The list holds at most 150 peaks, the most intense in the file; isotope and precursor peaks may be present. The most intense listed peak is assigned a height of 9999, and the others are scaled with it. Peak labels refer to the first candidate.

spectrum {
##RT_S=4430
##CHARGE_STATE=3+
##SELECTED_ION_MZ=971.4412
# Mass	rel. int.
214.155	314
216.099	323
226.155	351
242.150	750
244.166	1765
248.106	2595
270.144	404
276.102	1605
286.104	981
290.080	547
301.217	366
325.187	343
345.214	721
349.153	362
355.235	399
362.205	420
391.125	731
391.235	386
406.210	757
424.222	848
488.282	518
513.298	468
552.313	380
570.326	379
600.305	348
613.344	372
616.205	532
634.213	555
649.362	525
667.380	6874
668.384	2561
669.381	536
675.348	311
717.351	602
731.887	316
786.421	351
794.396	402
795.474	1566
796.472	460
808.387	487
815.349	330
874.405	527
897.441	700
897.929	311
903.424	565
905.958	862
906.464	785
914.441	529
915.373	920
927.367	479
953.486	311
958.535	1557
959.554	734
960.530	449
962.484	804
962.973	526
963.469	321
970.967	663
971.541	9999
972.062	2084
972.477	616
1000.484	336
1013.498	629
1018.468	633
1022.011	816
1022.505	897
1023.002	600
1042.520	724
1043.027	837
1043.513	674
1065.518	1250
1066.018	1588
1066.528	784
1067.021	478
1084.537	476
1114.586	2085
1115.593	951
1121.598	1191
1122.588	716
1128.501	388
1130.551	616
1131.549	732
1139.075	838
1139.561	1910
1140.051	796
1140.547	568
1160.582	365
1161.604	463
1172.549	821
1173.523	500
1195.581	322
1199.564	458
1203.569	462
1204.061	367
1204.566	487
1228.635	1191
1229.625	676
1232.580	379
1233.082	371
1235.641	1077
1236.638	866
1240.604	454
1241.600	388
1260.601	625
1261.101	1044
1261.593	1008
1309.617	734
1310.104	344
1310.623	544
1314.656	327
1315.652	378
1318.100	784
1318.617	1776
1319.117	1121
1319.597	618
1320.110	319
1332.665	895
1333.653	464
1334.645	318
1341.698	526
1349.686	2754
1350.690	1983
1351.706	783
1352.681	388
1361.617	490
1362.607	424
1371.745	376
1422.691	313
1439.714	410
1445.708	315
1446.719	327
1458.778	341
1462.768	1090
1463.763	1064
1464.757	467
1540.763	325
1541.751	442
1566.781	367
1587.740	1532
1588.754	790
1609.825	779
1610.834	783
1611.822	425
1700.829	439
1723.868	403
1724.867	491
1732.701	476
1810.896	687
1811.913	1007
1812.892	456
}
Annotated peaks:
ion	m/z
y2	244.166
y3	345.214
y5	513.298
y6	570.326
y7	667.380
y8	795.474
y9	958.535
y10	1121.598
y11	1235.641
y12	1349.686
y12++	675.348
y13	1462.768
y13++	731.887
y14	1609.825
y15	1723.868
y16	1810.896
y16++	905.958
y2-H2O	226.155
y6-H2O	552.313
y7-H2O	649.362
y7-H2O++	325.187
y12-NH3	1332.665
y16-NH3++	897.441
int(PAT)	270.144
int(SNF)	349.153
int(PGPAT)	424.222
y7 M+1	668.384
y8 M+1	796.472
y16++ M+1	906.464
y11 M+1	1236.638
y12 M+1	1350.690
y13 M+1	1463.763
y13 M+2	1464.757
y14 M+1	1610.834
y15 M+1	1724.867
y16 M+1	1811.913
Proposed peptide: TC(cam)DGGEFSTM(ox)SNFINNYYKPGPATPK (probable)
Mods: carbamidomethylation on C2 and oxidation on M10 | Chemical formula: C127H186N32O43S2 | Matched intensity: 31% | Protein's organism: Segatella baroniae | Neutral mass: 2911.302 Da

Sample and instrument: Taxon: Segatella baroniae B14. The sample was digested using trypsin. These are HCD spectra acquired on Q Exactive HF.